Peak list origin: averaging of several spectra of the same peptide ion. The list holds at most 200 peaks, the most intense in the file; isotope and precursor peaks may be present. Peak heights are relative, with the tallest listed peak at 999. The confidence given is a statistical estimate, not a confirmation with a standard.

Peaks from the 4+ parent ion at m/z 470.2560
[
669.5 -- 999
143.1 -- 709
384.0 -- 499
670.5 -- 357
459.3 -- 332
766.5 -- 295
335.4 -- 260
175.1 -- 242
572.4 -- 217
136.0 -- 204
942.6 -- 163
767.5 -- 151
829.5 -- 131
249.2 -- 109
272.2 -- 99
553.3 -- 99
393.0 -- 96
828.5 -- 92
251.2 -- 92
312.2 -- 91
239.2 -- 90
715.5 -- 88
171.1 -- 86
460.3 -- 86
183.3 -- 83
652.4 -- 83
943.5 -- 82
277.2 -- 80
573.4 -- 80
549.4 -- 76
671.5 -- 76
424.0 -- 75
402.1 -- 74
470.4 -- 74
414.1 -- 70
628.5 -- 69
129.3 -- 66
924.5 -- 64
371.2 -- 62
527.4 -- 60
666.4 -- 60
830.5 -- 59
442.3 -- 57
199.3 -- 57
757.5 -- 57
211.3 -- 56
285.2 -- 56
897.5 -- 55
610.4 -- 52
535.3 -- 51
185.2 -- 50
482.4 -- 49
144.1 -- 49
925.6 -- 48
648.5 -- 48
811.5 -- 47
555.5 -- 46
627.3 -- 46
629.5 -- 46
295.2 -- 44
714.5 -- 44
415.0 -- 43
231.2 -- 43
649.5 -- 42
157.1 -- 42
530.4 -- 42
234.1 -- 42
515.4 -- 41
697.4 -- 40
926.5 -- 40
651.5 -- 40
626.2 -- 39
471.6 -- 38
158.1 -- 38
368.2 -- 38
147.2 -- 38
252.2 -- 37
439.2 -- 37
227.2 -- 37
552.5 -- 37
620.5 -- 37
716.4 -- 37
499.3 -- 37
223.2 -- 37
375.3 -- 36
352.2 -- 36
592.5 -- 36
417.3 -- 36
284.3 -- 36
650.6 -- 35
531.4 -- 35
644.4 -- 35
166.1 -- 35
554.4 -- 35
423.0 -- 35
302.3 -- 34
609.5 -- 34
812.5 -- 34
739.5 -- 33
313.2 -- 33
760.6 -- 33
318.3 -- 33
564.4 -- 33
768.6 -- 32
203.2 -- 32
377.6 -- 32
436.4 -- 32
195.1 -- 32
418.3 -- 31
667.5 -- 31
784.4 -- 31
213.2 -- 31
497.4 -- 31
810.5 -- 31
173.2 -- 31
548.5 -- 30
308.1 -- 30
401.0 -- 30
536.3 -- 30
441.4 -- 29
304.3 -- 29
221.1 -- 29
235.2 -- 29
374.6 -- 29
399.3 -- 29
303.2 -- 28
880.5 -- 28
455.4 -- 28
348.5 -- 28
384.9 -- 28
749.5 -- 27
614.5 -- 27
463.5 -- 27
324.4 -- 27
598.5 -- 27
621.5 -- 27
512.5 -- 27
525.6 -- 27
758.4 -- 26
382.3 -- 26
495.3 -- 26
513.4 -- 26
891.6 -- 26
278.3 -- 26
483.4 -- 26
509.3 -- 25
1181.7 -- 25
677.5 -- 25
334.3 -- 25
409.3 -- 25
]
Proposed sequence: GLLYLHTEANPPIFHR (0.99)
Calculated mass: 1876.9948 Da
Backbone bonds with an ion: 10 of 15
Order not shown by the fragments: G1-L2, Y4-H6, T7-A9
Fragment annotation: 136.0 imm(Y); 143.1 a2; 171.1 b2; 175.1 y1; 284.3 b3; 312.2 y2; 335.4 y5++; 384.0 y6++; 459.3 y3; 460.3 y3 M+1; 572.4 y4; 573.4 y4 M+1; 652.4 y5-NH3; 669.5 y5; 670.5 y5 M+1; 697.4 b6; 766.5 y6; 767.5 y6 M+1; 880.5 y7; 1181.7 y10

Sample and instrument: organism=Zea mays. Tandem mass spectra were obtained by HCD. Fragment m/z values are accurate only to about 0.5.